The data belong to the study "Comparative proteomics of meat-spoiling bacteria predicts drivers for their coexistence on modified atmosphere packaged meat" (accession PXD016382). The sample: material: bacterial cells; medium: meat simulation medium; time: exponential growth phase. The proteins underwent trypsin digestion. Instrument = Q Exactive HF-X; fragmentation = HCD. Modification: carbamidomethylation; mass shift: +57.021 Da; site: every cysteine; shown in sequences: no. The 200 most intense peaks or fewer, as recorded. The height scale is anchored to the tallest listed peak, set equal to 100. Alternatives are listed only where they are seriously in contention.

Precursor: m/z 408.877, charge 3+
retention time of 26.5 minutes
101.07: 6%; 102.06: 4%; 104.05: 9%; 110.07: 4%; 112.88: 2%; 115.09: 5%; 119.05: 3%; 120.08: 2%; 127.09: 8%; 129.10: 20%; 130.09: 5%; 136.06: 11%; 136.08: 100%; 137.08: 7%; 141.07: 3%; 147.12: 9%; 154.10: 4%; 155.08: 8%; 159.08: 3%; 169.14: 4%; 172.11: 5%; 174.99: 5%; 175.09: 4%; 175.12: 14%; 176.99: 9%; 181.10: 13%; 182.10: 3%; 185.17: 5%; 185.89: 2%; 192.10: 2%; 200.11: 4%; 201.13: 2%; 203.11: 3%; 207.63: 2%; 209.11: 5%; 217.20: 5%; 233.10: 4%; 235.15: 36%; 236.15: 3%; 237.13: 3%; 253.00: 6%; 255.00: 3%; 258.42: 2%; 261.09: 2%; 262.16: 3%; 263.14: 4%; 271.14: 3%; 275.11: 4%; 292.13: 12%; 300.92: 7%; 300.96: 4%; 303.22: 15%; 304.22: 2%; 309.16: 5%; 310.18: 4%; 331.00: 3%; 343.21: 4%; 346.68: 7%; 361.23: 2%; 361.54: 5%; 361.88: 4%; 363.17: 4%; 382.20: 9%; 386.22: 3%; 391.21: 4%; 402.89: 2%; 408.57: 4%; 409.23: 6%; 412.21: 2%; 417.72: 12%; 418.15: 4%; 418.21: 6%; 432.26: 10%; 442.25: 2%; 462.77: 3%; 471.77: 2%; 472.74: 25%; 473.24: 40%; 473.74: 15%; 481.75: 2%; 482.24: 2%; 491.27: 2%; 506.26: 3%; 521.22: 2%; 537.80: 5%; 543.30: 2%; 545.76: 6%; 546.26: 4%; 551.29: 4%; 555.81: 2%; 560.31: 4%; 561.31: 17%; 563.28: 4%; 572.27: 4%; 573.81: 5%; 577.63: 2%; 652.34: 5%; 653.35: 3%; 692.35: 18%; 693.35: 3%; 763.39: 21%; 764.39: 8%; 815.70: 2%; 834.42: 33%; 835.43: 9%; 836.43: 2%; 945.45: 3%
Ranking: {"VYQAAMEEKR": "highly likely, 90%"}
Matched intensity: 62%
Backbone bonds with an ion: 9 of 9
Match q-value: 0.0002
Protein's organism: Carnobacterium maltaromaticum
Measured neutral mass: 1223.609 Da
Identified fragments: 175.12 = y1; 303.22 = y2; 432.26 = y3; 561.31 = y4; 692.35 = y5; 346.68 = y5^2+; 763.39 = y6; 382.20 = y6^2+; 834.42 = y7; 417.72 = y7^2+; 481.75 = y8^2+; 563.28 = y9^2+; 263.14 = b2; 207.63 = y3-H2O^2+; 543.30 = y4-H2O; 945.45 = y8-NH3; 472.74 = y8-H2O^2+; 473.24 = y8-NH3^2+; 235.15 = a2; 172.11 = int QA-CO; 200.11 = int QA; 233.10 = int ME-CO; 261.09 = int ME; 271.14 = int QAA; 292.13 = int YQ; 363.17 = int YQA; 101.07 = Q immonium; 102.06 = E immonium; 104.05 = M immonium; 136.08 = Y immonium; 137.08 = Y immonium isotope; 236.15 = a2 isotope; 304.22 = y2 isotope; 473.74 = y8-NH3^2+ isotope; 482.24 = y8^2+ isotope; 693.35 = y5 isotope; 764.39 = y6 isotope; 835.43 = y7 isotope; 836.43 = y7 2nd isotope